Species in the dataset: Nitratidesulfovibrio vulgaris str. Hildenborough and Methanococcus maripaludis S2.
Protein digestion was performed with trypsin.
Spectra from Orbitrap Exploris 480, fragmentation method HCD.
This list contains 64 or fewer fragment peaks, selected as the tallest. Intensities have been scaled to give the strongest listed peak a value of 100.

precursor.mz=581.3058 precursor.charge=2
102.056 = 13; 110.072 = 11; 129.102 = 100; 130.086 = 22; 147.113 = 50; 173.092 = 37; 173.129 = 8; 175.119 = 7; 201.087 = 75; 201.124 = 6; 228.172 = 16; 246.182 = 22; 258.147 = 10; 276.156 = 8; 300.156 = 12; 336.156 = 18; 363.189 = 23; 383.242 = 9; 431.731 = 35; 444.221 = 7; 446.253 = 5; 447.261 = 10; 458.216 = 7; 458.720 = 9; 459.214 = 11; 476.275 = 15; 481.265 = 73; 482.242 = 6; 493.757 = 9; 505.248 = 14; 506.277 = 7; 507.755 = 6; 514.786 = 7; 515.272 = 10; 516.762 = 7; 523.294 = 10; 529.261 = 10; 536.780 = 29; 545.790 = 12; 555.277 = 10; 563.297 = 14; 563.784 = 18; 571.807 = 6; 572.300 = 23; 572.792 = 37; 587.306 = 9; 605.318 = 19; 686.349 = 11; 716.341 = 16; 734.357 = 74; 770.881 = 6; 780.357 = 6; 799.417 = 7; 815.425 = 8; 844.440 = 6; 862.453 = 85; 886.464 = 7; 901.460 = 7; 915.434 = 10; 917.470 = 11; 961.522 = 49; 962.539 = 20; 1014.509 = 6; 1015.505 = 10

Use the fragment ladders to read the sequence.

The precursor appears at m/z 581.3058 with charge 2+; its neutral mass is 1160.597 Da.

y series read C-terminus first; origin at water plus a proton (19.018):
y1 147.113: +128.095 = K
y2 276.156: +129.043 = E
y3 363.189: +87.033 = S
y4 476.275: +113.086 = L/I
y5 605.318: +129.043 = E
y6 734.357: +129.039 = E
y7 862.453: +128.096 = K
y8 961.522: +99.069 = V
From the last y ion to the whole peptide (MH+): 200.08 = perhaps A + E (order unknown)

The b ladder begins at 1.007 (a proton) and is read from the N-terminus:
b2 201.087: +200.080 = perhaps A + E, or C + P (order unknown)
b3 300.156: +99.069 = V
b ion 799.417: +499.261 = a gap, left open
b ion 886.464: +87.047 = S
b ion 1015.505: +129.041 = E
From the last b ion to the whole peptide (MH+, less water): 128.09 = K

These singly charged ions give only part of the sequence: <200.080>VKEELSEK. Each L may be isoleucine.

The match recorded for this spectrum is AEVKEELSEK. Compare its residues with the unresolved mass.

- AE: calculated 200.080, observed 200.080
Its calculated mass is 1160.592 Da, and the precursor gives 1160.597.

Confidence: confident, 99%
Peaks accounted for:
- 147.11: y1 +K
- 276.16: y2 +E
- 363.19: y3 +S
- 476.28: y4 +L
- 605.32: y5 +E
- 734.36: y6 +E
- 862.45: y7 +K
- 431.73: y7^2
- 961.52: y8 +V
- 481.27: y8^2
- 545.79: y9^2 +E
- 201.09: b2 +AE
- 300.16: b3 +V
- 799.42: b7
- 886.46: b8 +S
- 1015.51: b9 +E
- 129.10: y1-H2O
- 130.09: y1-NH3
- 258.15: y2-H2O
- 587.31: y5-H2O
- 716.34: y6-H2O
- 844.44: y7-H2O
- 536.78: y9-H2O^2
- 173.09: a2
- 572.30: prec-H2O^2
- 572.79: prec-NH3^2
- 173.13: internal LS-CO
- 201.12: internal LS
- 228.17: internal VK
- 102.06: Imm-E